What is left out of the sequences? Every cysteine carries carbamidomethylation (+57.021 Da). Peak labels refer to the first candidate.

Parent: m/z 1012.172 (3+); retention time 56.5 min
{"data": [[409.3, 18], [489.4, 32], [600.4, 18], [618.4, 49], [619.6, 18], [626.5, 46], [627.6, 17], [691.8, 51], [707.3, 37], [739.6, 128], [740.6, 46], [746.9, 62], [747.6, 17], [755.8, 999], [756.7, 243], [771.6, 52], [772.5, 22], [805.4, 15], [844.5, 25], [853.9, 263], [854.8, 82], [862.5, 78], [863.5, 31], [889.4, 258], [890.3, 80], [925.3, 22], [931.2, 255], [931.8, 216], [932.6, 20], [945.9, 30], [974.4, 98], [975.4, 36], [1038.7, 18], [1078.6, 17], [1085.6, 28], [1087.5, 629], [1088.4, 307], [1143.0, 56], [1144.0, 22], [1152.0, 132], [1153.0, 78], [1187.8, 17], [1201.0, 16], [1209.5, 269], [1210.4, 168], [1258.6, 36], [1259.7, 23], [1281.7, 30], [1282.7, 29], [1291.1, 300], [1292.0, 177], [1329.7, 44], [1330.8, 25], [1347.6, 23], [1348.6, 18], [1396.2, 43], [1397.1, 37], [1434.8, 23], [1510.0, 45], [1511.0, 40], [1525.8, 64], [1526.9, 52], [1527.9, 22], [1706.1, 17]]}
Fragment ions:
755.8 y13++
1087.5 y20++
1291.1 y23++
1209.5 y22++
853.9 y15++
889.4 y16++
931.2 y25+++
1152.0 y21++
739.6 y6
974.4 y18++
862.5 b7
1525.8 b14
1526.9 b14 13C
618.4 b5
626.5 y5
740.6 y6 13C
1510.0 y13
1329.7 b12
1511.0 y13 13C
1258.6 b11
863.5 b7 13C
945.9 y17++
1330.8 b12 13C
844.5 b7-H2O
1259.7 b11 13C
1347.6 y24++
619.6 b5 13C
1187.8 y10
627.6 y5 13C
1706.1 y15
Shortlist:
1. EDPIYDEPEGLAPVPPQGLYDLPREPK (almost certain)
Modified residues: none
Chemical formula: C138H208N32O45
Share of listed intensity explained: 66%
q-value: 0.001
Protein: Docking protein 1 (DOK1, Q99704)
Protein positions: 358-384
Species: Homo sapiens
Observed mass: 3033.494 Da
Order not fixed by the main ion series: E1-D2, P8-E9, P13-V14, P15-Q17, G18-D21, P23-K27

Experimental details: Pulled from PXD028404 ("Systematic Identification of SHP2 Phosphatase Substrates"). Species of origin: Homo sapiens. The sample: strain: HEK293 SHP2 knockout; material: cells; genotype: SHP2 C459S/D425A substrate-trapping mutant; treatment: EGF. Proteolytic enzyme: trypsin. The mass spectrometer used was LTQ Orbitrap Velos, with CID as the fragmentation method. Low-resolution MS/MS; allow 0.5 m/z on fragment masses.